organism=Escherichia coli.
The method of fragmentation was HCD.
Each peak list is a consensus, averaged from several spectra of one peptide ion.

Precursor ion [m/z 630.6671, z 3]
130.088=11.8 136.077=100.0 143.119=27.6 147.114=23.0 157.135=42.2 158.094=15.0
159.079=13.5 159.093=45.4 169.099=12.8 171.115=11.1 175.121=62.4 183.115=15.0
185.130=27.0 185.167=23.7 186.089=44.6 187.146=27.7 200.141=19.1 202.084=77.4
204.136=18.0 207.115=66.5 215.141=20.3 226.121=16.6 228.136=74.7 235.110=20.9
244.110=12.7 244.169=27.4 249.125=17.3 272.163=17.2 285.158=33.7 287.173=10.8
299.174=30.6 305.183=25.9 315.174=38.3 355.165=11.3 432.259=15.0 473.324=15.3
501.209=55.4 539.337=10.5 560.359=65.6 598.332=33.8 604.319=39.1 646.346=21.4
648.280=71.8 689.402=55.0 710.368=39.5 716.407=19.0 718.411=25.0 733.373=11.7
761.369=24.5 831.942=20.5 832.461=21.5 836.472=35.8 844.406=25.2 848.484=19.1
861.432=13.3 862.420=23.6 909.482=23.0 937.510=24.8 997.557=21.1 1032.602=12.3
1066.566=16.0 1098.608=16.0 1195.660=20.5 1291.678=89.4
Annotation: y1 +K (147.114) | y4 +GIR (473.324) | y5 +S (560.359) | y6 +E (689.402) | y7 +F (836.472) | y9 +ET (1066.566) | y11 +PQ (1291.678) | y11 2+ (646.346) | y14 2+ +GWK (831.942) | b2 +(carb)-AL (228.136) | b3 +G (285.158) | y1-NH3 (130.088) | a2 (200.141) | PQE internal (355.165) | W immonium (159.093)
Peptide matches:
#1 (carb)-ALGWKPQETFESGIRK	very high, 99%
Modified residues: carbamylation on the N-terminus
Calculated monoisotopic mass: 1888.9795 Da
Bonds covered: 9 of 15
Protein match: dTDP-glucose 4,6-dehydratase 1 (rfbB, P37759)
Organism: Escherichia coli
Order not shown by the fragments: A1-L2, W4-K5, P6-Q7, E8-T9, G13-R15